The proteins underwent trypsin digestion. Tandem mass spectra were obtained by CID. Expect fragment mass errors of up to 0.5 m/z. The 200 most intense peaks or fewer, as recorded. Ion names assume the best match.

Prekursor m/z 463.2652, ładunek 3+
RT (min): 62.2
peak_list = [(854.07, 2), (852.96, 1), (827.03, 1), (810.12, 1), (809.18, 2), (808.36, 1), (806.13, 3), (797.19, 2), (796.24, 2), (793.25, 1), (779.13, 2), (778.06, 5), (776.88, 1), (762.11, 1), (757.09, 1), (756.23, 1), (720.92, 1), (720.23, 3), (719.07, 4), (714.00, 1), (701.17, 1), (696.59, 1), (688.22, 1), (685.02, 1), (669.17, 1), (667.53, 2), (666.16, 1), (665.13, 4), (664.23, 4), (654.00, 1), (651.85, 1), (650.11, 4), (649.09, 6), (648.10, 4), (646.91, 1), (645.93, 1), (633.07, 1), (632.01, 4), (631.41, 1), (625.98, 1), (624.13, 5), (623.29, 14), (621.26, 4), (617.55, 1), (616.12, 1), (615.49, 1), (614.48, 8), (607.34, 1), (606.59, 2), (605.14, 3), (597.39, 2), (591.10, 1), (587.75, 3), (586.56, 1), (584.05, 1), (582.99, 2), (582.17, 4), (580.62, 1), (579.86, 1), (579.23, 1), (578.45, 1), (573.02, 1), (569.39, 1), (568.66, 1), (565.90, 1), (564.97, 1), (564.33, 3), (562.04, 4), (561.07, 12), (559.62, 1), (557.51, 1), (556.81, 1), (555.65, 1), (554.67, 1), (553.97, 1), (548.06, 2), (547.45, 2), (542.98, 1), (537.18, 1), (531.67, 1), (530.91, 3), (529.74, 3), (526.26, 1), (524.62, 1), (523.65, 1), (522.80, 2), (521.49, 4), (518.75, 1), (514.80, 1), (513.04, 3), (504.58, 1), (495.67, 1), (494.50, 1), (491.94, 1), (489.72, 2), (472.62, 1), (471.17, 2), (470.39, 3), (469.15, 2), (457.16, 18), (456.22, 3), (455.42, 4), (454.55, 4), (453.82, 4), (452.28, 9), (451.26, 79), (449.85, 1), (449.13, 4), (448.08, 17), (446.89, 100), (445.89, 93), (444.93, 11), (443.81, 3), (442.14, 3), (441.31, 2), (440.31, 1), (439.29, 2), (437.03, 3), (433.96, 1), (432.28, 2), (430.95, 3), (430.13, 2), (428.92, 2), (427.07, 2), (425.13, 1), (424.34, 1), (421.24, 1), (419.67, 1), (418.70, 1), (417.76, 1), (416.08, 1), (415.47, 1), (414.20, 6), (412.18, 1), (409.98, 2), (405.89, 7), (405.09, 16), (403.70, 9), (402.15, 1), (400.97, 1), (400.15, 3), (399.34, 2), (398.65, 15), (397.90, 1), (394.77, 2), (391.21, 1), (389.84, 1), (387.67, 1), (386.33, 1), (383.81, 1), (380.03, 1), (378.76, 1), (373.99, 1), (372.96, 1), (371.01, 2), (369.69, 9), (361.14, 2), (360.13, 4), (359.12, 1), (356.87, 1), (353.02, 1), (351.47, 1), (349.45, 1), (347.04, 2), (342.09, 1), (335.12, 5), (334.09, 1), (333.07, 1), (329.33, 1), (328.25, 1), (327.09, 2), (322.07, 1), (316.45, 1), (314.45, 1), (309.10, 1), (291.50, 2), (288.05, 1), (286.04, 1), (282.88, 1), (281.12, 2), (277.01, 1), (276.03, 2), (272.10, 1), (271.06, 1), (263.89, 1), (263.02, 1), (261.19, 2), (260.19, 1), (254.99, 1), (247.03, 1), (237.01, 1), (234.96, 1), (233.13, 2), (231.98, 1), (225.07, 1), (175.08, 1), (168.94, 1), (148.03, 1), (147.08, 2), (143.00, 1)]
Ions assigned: [(276.03, "y2"), (347.04, "y3"), (561.07, "y5"), (360.13, "y7++"), (806.13, "y8"), (403.70, "y8++"), (587.75, "y12++"), (623.29, "y13++"), (327.09, "b4"), (582.17, "b7"), (369.69, "b9-H2O++"), (405.09, "b10-H2O++"), (451.26, "y9-H2O++ or b6-H2O"), (457.16, "precursor-H2O+++"), (562.04, "y5 M+1"), (582.99, "b7 M+1")]
Peptide call: AAALAALSSALTAEK - 99%
Chemical formula: C60H106N16O21 | Monoisotopic mass: 1386.7718 Da | Precursor error: +1.4 ppm | Matched intensity: 26% | Bond coverage: 8 of 14 | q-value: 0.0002 | Order not fixed by the main ion series: A5-L7, S9-A10, L11-T12, E14-K15